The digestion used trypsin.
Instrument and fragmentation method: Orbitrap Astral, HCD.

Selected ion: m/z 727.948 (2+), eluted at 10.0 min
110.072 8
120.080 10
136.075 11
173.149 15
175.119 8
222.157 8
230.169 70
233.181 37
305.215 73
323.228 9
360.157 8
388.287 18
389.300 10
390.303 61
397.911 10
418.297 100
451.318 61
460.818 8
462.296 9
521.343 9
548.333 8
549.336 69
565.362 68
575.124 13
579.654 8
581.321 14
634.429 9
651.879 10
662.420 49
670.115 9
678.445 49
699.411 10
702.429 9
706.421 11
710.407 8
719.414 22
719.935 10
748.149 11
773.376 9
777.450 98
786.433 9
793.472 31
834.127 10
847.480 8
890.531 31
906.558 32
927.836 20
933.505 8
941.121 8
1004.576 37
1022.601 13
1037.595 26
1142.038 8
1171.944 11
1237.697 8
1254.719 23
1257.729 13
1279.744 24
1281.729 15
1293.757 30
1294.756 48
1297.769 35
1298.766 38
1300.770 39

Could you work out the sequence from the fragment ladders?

Neutral precursor mass: 1453.881 Da, from m/z 727.948 at charge 2+.

Starting from water plus a proton (19.018), the y series reads from the C-terminus:
y1 451.318: +432.300 = K(+304.21)
y2 565.362: +114.044 = N
y3 678.445: +113.083 = L/I
y4 793.472: +115.027 = D
y5 906.558: +113.086 = L/I
y6 1037.595: +131.037 = M
The last y ion falls 417.29 short of MH+, which corresponds to L/I with the terminal +304.21

b ladder as read from the N-terminus, with a proton (1.007) as the base:
b1 418.297: +417.290 = L/I with the terminal +304.21
b2 549.336: +131.039 = M
b3 662.420: +113.084 = L/I
b4 777.450: +115.030 = D
b5 890.531: +113.081 = L/I
b6 1004.576: +114.045 = N
Interval from the last b ion to the full peptide (MH+ less H2O): 432.30 = K(+304.21)

Answer: the peptide is [TMTpro]-LMLDLNK[TMTpro], with calculated mass 1453.882 Da. The mass differences alone cannot distinguish L from I.

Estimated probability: 0.99
Assignments: 418.297 is b1 | 777.450 is b4 | 305.215 is tag ion | 549.336 is b2 | 565.362 is y2 | 451.318 is y1 | 390.303 is a1 | 662.420 is b3 | 678.445 is y3 | 1004.576 is b6 | 906.558 is y5 | 793.472 is y4 | 890.531 is b5 | 1037.595 is y6 | 634.429 is a3 | 521.343 is a2 | 548.333 is y2-NH3 | 360.157 is internal MLD